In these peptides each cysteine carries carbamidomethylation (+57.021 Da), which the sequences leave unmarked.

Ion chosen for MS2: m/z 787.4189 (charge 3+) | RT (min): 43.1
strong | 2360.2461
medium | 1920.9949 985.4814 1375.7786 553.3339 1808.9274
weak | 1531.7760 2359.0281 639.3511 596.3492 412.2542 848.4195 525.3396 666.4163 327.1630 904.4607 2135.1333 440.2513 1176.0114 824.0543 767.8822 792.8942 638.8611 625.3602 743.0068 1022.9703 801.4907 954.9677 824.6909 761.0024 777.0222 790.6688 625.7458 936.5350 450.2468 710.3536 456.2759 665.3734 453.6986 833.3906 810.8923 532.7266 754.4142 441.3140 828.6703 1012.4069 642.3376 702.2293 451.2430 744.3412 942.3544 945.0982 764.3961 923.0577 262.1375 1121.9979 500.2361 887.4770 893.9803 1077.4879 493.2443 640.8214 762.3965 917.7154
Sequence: PGATLILYPGVGHVPMEQIPDR
Confidence: 90%
Modifications: none
Molecular formula: C107H170N28O30S
Precursor mass error: -0.4 ppm
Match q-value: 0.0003
Protein: Alpha/beta hydrolase family protein (CCNA_03841, A0A0H3CCM8)
Precursor neutral mass: 2359.235 Da
Specificity: one end was not made by the enzyme
Order taken from the database: P1-A3, P9-H13, P15-R22
Peak labels:
327.1630 → b4
412.2542 → a5
440.2513 → b5
493.2443 → y8^2+
525.3396 → a6
553.3339 → b6
638.8611 → b13^2+
666.4163 → b7
904.4607 → y16^2+
985.4814 → y8
1375.7786 → b14
1531.7760 → y14
1920.9949 → y17
2135.1333 → y19
2360.2461 → prec

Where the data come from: The sample was taken from Caulobacter vibrioides NA1000. Digestion was done with trypsin. Instrument | timsTOF Pro.